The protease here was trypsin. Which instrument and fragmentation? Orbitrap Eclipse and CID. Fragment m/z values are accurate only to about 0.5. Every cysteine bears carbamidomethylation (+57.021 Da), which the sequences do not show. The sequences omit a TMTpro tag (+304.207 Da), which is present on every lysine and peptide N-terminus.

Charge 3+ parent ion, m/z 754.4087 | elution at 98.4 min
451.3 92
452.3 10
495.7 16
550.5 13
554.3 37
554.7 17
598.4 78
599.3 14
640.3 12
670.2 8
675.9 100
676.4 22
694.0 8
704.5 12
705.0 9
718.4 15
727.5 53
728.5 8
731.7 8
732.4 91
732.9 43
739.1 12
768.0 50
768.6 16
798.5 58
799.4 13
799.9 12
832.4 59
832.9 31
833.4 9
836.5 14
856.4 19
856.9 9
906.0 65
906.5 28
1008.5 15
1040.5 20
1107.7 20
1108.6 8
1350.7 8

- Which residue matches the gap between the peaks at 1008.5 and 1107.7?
  Gap 99.2: valine (V), residue mass 99.1.

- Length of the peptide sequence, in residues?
  16 residues.

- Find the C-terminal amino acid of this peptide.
  K = lysine.

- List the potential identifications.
  1) SDDTLTAVGDAIAEFK - 0.99

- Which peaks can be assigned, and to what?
  - b(11)^2, 675.9
- y(1), 451.3
- b(12)^2, 732.4
- y(2), 598.4
- b(15)^2, 906.0
- b(14)^2, 832.4
- y(4), 798.5
- y(3), 727.5
- b(13)^2, 768.0
- b(8)^2, 554.3
- b(8), 1107.7
- b(7), 1008.5
- y(2)+i, 599.3
- b(5), 836.5
- y(4)+i, 799.4
- y(11)-H2O^2, 704.5
- b(10)^2, 640.3
- y(1)+i, 452.3
- b(11), 1350.7
- b(8)+i, 1108.6
- y(3)+i, 728.5

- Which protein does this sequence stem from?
  ATP synthase subunit alpha (atpA, A0A291QG55), residues 494 to 509.